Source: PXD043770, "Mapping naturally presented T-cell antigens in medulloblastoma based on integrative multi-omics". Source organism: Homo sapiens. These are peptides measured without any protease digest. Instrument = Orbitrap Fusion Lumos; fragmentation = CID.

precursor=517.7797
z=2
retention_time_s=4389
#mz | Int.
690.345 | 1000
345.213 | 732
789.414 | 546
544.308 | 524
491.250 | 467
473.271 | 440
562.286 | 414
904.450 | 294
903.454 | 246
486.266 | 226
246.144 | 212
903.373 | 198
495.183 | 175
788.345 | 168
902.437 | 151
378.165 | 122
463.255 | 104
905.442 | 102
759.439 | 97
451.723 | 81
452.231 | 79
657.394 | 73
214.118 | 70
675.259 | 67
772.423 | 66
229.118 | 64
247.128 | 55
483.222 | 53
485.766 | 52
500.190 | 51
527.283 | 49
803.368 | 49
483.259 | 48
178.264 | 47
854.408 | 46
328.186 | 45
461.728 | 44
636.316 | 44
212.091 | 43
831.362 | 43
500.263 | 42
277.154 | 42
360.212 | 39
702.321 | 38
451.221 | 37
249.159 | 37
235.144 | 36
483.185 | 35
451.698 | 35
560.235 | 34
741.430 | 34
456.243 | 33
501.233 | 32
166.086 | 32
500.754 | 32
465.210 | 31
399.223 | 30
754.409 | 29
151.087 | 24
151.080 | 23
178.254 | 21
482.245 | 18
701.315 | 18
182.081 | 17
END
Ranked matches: {"VYDIAQVNL": "99%"}
Mods: none | Chemical formula: C47H75N11O15 | Calculated monoisotopic mass: 1033.5444 Da | Precursor error: +0.4 ppm | Bonds covered: 7 of 8 | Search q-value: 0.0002 | Residues whose order the peaks leave open: V1-Y2
Fragment ions:
b6 690.345
y3 345.213
b7 789.414
y5 544.308
b4 491.250
y4 473.271
b5 562.286
b8 903.454
y2 246.144
b3 378.165
a4 463.255
y6 657.394
internal VN 214.118
y7 772.423
y2-NH3 229.118
y5-NH3 527.283
y3-NH3 328.186
a2 235.144
y4-NH3 456.243
y7-H2O 754.409